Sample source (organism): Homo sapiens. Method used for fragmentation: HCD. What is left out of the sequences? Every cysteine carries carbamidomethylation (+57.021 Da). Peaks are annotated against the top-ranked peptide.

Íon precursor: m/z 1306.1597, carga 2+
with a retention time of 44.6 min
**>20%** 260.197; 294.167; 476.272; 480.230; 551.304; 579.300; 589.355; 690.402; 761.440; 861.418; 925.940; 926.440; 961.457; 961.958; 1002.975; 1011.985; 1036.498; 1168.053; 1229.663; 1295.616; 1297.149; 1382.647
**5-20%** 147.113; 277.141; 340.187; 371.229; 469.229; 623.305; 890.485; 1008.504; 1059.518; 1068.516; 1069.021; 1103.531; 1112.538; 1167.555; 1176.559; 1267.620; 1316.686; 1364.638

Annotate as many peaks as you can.
y1 (147.113) | y2 (260.197) | y4 (476.272) | y5 (589.355) | y6 (690.402) | y7 (761.440) | y8 (890.485) | y11 (1229.663) | y12 (1316.686) | b2 (294.167) | b4 (480.230) | b5 (579.300) | b9 (1036.498) | b12 (1295.616) | b13 (1382.647) | b16^2 (861.418) | b17^2 (925.940) | b18^2 (961.457) | b19^2 (1011.985) | b20^2 (1068.516) | b22^2 (1176.559) | y3-H2O (371.229) | y19-NH3^2 (1008.504) | b2-NH3 (277.141) | b13-H2O (1364.638) | b19-H2O^2 (1002.975) | b20-H2O^2 (1059.518) | b21-NH3^2 (1103.531) | b22-H2O^2 (1167.555) | b22-NH3^2 (1168.053) | a5 (551.304) | a12 (1267.620) | precursor-H2O^2 (1297.149) | internal PLE (340.187) | internal PLEE (469.229) | b17^2 13C (926.440) | b18^2 13C (961.958) | b20^2 13C (1069.021)

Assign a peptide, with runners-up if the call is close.
HRGEVPCTVTSASPLEEATLSELK (99%)